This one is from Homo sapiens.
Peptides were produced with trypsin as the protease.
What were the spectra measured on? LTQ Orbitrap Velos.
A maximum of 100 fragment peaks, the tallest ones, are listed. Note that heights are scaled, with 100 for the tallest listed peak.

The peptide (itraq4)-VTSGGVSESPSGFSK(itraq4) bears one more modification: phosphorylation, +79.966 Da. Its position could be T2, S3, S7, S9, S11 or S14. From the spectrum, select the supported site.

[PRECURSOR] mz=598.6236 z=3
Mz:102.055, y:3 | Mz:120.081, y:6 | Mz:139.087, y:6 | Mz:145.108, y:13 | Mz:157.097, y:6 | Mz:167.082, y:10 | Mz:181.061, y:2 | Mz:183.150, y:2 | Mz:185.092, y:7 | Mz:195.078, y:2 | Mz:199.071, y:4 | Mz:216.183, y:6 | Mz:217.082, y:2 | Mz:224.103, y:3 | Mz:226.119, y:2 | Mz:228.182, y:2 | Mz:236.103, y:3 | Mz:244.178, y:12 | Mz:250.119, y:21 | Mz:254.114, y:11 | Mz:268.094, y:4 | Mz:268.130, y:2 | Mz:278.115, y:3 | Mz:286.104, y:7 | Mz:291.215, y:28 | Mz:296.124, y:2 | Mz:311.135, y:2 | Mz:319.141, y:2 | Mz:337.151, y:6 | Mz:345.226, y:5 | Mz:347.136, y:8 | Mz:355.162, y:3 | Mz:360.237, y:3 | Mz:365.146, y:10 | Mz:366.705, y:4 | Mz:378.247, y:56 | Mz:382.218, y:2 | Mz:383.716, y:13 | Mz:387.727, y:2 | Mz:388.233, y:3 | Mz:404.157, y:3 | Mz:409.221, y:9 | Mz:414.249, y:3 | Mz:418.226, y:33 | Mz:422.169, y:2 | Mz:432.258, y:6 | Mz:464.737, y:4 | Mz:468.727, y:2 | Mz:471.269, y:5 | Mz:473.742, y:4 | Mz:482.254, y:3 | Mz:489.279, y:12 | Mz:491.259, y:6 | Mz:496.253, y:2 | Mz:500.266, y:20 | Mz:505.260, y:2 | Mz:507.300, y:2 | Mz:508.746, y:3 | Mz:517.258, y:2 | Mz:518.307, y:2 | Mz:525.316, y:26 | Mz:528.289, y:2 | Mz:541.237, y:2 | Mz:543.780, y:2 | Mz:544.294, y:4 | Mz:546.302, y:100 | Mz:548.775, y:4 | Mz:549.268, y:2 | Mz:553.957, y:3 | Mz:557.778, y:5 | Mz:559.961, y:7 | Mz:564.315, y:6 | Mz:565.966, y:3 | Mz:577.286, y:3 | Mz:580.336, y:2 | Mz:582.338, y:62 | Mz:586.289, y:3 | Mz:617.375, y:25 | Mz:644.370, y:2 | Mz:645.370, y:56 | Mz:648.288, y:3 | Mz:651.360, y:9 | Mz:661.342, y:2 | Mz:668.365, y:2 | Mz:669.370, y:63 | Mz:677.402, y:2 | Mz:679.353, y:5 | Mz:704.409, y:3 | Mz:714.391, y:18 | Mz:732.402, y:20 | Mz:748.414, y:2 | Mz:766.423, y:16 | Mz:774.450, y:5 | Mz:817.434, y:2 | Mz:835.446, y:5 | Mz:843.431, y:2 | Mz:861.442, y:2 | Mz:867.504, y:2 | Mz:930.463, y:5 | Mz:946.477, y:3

Fits S9, not S7: b7 at 732.402 and b8 at 861.442. For y6 2+ at 383.716, y5 at 669.370 and y6 at 766.423, S9 gives a match and placement on S11 gives none. S9 accounts for y2 at 378.247, y4 at 582.338 and y5 at 669.370, which S14 cannot do. Site assignment: S9 ((itraq4)-VTSGGVSES(ph)PSGFSK(itraq4)).

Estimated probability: 99%
Marked peaks: 102.055 -> immonium E; 120.081 -> immonium F; 145.108 -> whole tag; 157.097 -> internal-GV; 167.082 -> internal-PS-H2O; 185.092 -> internal-PS; 199.071 -> internal-SE-H2O; 216.183 -> a1; 217.082 -> internal-SE; 244.178 -> b1; 291.215 -> y1; 345.226 -> b2; 360.237 -> y2-H2O; 378.247 -> y2; 383.716 -> y6 2+; 414.249 -> b3-H2O; 418.226 -> y7-H3PO4 2+; 432.258 -> b3; 471.269 -> b4-H2O; 489.279 -> b4; 507.300 -> y3-H2O; 518.307 -> a5; 525.316 -> y3; 528.289 -> b5-H2O; 546.302 -> b5; 565.966 -> prec-H3PO4 3+; 582.338 -> y4; 617.375 -> a6; 645.370 -> b6; 651.360 -> y5-H2O; 669.370 -> y5; 704.409 -> a7; 714.391 -> b7-H2O; 732.402 -> b7; 748.414 -> y6-H2O; 766.423 -> y6; 835.446 -> y7-H3PO4; 843.431 -> b8-H2O; 861.442 -> b8; 930.463 -> b9-H3PO4